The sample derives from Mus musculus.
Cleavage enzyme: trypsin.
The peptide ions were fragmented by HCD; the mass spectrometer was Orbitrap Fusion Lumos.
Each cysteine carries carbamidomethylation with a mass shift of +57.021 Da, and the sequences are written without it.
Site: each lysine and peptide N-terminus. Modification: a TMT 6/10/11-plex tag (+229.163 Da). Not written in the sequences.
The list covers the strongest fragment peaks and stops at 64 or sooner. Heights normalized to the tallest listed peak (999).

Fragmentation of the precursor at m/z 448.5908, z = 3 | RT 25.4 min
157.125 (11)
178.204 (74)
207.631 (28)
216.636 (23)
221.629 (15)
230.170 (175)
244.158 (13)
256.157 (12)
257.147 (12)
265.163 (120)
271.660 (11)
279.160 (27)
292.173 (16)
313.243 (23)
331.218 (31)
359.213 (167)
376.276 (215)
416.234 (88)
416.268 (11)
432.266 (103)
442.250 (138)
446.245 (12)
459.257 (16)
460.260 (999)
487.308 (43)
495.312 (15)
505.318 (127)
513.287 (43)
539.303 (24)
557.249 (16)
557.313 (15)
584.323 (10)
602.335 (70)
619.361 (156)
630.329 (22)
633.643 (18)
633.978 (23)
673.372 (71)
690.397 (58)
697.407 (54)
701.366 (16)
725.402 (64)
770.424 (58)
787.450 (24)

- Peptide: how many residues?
  8 amino acid residues.

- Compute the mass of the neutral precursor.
  Take the m/z, subtract 1.00728, multiply what remains by 3, and you get 1342.751 Da.

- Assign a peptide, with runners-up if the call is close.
  ETPPANEK
Confidence: very high

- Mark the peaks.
  230.170 [whole tag], 244.158 [y2-H2O²⁺], 331.218 [a1], 359.213 [b1], 376.276 [y1], 432.266 [a2], 442.250 [b2-H2O], 460.260 [b2], 487.308 [y2-H2O], 505.318 [y2], 539.303 [b3-H2O], 557.313 [b3], 602.335 [y3-NH3], 619.361 [y3], 673.372 [y4-NH3], 690.397 [y4], 697.407 [a5], 725.402 [b5], 770.424 [y5-NH3], 787.450 [y5]

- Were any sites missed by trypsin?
  None were missed.

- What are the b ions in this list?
  b1, b2, b3 and b5.

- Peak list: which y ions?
  y1, y2, y3, y4 and y5.

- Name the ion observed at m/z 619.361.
  The peak at m/z 619.361 is assigned to y3, which represents the last 3 residues (NEK), charge 1+.